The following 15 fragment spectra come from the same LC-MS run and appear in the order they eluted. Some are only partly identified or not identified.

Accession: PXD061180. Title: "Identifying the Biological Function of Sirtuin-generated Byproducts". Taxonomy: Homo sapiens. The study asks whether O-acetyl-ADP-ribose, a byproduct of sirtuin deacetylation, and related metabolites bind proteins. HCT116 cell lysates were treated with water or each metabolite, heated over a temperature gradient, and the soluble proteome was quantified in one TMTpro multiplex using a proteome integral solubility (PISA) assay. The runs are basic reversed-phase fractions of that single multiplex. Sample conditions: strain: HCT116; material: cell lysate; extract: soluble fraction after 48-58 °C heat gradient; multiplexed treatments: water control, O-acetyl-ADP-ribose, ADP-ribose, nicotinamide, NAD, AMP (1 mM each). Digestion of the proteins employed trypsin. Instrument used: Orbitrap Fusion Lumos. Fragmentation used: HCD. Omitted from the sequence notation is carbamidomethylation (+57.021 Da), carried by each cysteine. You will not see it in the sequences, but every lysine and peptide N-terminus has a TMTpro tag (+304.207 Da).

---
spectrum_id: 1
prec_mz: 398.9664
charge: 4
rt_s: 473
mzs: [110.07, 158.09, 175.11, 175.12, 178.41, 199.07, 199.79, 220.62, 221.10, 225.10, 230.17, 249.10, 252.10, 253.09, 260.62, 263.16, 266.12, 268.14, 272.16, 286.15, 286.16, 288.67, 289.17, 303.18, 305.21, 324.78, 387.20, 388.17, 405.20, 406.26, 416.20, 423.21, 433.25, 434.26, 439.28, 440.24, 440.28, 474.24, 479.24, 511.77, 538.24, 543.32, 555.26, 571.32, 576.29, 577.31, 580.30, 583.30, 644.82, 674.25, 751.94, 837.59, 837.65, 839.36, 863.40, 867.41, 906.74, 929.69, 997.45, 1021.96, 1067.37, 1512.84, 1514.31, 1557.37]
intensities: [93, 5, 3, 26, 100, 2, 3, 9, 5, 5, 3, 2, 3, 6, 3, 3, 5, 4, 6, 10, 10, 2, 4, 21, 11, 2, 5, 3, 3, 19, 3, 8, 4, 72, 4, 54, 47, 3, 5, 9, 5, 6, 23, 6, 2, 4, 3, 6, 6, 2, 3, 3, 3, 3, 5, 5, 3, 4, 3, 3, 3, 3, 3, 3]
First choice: unknown

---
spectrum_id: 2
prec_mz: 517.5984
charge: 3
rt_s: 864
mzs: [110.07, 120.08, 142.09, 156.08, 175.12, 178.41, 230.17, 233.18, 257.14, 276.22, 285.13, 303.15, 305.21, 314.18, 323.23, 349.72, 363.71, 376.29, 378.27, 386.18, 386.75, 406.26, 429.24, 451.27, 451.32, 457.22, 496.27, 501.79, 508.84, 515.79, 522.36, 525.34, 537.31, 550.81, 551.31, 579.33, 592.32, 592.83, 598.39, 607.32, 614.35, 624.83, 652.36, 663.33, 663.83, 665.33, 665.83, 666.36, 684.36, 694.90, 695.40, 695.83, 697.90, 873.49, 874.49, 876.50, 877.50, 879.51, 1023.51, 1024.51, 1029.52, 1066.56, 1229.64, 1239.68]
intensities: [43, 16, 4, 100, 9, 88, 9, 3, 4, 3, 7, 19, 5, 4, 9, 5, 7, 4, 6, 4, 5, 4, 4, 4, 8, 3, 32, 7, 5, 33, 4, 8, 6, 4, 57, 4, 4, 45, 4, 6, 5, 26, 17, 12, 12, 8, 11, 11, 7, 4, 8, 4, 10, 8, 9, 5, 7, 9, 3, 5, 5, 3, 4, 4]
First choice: none found

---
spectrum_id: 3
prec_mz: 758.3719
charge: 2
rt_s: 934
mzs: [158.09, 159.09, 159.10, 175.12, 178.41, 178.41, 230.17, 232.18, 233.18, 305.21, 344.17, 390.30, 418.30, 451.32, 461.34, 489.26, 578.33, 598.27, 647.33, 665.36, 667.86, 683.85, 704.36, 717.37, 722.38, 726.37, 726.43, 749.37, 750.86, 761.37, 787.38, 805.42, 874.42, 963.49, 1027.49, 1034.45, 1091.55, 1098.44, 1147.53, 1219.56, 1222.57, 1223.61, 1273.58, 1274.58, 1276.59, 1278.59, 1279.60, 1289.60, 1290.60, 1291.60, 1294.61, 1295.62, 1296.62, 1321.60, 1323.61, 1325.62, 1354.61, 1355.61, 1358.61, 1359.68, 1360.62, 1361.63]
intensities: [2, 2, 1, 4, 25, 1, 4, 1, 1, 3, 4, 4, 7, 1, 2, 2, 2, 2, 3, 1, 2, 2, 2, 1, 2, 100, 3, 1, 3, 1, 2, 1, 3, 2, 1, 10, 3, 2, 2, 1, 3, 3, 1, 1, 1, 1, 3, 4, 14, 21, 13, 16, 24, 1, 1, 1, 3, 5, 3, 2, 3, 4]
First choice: unassigned

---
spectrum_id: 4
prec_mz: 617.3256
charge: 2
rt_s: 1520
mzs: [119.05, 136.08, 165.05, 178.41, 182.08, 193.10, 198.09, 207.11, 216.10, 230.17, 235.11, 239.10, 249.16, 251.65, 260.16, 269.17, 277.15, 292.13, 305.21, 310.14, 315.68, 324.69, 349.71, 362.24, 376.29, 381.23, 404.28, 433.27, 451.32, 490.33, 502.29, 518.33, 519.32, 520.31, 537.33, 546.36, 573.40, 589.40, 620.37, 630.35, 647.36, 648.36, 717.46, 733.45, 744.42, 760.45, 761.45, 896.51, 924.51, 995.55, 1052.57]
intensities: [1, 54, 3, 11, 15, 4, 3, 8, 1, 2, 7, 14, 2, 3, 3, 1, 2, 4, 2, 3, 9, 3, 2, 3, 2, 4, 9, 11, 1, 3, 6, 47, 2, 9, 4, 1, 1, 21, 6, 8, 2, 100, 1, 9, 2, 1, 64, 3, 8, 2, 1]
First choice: unassigned

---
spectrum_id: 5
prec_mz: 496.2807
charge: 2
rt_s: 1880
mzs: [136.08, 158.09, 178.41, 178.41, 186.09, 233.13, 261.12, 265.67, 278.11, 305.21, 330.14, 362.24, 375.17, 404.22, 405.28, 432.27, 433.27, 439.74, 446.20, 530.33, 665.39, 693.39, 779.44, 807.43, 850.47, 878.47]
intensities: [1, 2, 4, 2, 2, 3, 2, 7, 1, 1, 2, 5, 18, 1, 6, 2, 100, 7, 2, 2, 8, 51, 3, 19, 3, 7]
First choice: not identified

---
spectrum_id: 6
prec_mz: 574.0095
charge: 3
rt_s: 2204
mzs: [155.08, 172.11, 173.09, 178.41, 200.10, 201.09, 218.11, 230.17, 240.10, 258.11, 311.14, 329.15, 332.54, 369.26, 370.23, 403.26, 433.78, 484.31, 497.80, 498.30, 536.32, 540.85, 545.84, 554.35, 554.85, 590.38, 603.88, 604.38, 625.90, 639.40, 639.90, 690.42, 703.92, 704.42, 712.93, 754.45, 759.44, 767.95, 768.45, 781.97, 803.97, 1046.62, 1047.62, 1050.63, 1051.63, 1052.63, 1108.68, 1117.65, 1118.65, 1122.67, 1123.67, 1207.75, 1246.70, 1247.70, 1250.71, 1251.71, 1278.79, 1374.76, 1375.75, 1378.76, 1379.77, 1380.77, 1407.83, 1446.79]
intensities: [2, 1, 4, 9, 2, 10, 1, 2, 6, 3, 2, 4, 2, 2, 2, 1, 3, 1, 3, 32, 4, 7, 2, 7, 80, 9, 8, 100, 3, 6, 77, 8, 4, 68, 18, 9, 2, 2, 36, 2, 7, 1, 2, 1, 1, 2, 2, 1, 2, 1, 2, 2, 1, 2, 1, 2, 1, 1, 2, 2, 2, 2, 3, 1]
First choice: no confident match

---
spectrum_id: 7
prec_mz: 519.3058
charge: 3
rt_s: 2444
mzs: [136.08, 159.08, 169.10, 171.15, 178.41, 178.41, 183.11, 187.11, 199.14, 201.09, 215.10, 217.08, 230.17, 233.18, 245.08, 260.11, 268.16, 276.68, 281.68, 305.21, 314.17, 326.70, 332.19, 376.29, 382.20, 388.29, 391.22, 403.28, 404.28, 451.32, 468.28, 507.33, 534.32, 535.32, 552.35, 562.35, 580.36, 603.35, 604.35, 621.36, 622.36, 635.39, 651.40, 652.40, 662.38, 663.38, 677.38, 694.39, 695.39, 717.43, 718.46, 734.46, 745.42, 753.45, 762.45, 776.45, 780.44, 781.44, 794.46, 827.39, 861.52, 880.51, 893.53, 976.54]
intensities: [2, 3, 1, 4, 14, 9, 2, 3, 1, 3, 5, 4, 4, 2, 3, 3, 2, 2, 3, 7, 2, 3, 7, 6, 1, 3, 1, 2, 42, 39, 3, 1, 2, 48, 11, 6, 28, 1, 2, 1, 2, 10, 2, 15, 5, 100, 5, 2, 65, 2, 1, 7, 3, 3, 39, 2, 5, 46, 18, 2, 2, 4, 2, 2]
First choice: unidentified

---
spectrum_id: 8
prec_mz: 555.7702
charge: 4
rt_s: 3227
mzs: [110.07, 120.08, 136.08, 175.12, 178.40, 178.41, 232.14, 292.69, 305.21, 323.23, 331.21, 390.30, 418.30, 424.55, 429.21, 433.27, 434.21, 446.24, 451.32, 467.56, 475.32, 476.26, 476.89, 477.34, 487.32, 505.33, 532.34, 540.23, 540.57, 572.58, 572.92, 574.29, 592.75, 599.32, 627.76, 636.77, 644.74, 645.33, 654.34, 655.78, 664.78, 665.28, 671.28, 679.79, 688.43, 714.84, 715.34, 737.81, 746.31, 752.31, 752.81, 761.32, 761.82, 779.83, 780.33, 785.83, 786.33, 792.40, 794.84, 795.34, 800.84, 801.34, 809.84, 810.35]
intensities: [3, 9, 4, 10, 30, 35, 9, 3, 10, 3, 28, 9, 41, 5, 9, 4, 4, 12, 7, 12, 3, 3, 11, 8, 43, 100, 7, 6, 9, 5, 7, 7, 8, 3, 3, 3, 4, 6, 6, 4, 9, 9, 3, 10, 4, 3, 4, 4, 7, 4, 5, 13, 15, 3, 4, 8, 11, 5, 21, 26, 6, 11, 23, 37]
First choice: no reliable match

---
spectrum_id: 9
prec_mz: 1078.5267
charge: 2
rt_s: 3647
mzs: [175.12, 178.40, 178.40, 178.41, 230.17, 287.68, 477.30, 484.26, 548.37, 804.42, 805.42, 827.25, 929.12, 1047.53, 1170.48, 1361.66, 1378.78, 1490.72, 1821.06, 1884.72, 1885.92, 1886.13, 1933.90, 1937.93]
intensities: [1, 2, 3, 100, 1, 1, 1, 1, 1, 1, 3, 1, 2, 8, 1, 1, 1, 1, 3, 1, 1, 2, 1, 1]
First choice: no confident match

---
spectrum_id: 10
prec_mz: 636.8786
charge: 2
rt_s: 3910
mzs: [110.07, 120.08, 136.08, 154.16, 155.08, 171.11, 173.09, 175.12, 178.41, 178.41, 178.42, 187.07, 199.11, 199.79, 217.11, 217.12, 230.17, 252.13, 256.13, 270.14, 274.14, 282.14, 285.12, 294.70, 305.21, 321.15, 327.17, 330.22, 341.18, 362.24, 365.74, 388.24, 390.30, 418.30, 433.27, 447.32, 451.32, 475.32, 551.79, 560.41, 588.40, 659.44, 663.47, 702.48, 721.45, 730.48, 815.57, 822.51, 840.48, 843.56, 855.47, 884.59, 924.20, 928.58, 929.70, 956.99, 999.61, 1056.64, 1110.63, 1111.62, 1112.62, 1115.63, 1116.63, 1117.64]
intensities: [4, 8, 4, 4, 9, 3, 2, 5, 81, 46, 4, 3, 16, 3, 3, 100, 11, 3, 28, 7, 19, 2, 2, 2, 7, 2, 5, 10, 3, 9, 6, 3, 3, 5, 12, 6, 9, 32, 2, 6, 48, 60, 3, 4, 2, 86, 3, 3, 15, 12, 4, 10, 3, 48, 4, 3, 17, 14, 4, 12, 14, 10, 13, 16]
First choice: not identified

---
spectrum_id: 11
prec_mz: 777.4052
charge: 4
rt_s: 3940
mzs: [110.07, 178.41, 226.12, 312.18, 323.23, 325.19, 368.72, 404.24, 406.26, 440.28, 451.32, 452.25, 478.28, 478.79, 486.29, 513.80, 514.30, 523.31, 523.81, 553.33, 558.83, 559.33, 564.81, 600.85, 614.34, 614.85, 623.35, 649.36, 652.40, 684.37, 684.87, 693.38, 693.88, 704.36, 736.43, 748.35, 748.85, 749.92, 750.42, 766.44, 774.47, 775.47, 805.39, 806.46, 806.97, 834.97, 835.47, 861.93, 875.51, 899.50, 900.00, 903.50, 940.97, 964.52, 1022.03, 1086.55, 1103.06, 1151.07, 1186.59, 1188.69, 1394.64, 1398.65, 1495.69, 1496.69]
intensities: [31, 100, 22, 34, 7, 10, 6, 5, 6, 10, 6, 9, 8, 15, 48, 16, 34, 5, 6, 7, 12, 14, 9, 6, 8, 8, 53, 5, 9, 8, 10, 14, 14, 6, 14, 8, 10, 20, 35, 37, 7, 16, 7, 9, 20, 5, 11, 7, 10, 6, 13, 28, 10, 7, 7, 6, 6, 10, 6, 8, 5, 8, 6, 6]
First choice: no peptide assigned

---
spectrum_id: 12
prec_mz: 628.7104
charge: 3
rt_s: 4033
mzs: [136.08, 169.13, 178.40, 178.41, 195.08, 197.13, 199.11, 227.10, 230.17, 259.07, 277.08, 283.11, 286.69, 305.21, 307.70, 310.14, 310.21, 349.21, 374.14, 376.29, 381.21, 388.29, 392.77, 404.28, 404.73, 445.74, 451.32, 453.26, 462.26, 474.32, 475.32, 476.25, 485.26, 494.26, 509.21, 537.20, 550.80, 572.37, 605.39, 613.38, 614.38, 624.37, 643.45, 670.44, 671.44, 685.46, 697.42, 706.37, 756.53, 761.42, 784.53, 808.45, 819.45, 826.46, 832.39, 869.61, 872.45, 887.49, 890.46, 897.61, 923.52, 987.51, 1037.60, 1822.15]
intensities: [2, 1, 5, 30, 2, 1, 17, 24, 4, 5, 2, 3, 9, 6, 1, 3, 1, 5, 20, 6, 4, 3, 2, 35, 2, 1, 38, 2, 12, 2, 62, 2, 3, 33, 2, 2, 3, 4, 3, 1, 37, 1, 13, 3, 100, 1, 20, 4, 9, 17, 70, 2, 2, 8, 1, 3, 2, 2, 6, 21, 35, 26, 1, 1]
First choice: unassigned

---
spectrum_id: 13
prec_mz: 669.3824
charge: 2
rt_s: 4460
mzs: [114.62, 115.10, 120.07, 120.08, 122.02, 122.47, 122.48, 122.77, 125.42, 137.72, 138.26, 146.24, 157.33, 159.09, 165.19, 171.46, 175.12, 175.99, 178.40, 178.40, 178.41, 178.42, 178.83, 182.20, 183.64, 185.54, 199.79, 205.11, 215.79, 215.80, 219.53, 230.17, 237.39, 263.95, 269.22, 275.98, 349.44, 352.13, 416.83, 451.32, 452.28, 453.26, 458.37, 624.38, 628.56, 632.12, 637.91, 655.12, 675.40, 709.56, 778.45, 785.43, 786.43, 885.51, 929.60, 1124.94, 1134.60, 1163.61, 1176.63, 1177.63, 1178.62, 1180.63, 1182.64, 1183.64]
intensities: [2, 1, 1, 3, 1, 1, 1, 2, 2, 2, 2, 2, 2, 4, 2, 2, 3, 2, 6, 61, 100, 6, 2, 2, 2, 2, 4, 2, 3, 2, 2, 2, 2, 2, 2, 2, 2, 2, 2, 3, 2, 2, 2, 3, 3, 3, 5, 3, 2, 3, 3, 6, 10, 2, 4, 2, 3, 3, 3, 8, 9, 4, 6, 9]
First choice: no peptide assigned

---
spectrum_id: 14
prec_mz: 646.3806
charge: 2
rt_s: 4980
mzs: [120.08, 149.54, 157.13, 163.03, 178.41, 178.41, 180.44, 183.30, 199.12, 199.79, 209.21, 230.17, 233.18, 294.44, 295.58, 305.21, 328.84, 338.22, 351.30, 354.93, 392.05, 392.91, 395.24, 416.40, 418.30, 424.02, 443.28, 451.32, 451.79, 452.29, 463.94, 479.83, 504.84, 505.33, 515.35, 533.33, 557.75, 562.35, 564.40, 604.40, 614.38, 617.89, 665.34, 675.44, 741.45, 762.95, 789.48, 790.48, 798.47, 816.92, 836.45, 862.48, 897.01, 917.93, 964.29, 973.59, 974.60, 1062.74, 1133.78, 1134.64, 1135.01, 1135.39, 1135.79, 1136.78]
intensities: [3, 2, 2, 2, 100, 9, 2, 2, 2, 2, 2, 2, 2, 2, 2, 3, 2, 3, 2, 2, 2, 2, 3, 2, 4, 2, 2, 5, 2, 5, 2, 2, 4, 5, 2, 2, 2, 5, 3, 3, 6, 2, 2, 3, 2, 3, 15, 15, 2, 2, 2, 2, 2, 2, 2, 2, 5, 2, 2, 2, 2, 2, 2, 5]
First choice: unassigned

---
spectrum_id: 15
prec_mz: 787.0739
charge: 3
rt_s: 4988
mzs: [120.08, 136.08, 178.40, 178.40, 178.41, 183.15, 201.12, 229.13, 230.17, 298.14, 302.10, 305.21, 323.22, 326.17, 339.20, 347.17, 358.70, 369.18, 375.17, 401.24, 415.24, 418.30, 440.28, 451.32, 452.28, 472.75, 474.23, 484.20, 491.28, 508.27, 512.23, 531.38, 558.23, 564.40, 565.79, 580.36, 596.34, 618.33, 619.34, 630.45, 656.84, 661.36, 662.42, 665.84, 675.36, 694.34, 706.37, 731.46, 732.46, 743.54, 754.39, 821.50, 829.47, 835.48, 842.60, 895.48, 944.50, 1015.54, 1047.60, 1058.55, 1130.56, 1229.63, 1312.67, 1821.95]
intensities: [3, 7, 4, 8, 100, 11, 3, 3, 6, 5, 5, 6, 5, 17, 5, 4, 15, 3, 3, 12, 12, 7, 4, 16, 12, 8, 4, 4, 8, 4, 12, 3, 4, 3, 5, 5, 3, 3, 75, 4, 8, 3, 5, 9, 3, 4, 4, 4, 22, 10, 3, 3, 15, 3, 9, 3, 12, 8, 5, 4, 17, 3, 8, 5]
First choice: unknown